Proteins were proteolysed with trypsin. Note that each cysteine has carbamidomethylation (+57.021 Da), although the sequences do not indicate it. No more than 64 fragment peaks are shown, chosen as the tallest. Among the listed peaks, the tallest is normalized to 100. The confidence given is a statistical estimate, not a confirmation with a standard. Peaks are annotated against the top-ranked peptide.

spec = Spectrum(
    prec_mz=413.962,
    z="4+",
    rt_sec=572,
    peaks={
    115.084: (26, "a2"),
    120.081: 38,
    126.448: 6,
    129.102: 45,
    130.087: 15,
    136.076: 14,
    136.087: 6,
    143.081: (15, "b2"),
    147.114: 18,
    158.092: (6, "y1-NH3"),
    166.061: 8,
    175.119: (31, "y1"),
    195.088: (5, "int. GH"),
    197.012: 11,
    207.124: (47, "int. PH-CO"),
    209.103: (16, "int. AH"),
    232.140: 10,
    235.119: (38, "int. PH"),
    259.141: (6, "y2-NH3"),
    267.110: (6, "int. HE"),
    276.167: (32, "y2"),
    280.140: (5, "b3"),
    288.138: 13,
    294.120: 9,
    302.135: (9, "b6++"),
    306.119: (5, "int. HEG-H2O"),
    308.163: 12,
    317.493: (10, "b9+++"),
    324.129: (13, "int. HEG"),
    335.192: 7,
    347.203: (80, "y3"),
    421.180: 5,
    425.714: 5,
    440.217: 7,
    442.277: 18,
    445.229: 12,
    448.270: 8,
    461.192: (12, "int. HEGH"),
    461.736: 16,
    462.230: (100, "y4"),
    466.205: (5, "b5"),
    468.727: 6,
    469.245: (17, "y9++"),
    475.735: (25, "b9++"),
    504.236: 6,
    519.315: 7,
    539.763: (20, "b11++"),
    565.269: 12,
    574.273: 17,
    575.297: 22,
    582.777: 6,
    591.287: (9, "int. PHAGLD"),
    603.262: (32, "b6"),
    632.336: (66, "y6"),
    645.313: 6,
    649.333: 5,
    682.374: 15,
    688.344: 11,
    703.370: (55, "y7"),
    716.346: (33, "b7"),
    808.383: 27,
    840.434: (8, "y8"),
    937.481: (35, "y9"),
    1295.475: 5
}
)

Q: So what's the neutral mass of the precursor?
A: Applying (m/z − 1.00728) × 4 yields 1651.819 Da.

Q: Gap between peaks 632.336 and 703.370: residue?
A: That is a gap of 71.034, so it matches alanine (A) (residue mass 71.037).

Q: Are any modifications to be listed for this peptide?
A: None.

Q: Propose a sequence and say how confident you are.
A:
- AAHEGHLPHAGLDATR, 0.99

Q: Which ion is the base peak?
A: That's y4 at m/z 462.230, in other words the last 4 residues (DATR), charge 1+.

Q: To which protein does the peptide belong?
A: Aminotransferase class I/classII large domain-containing protein (SMACR_07234, A0A8S8ZL35), residues 54 to 69.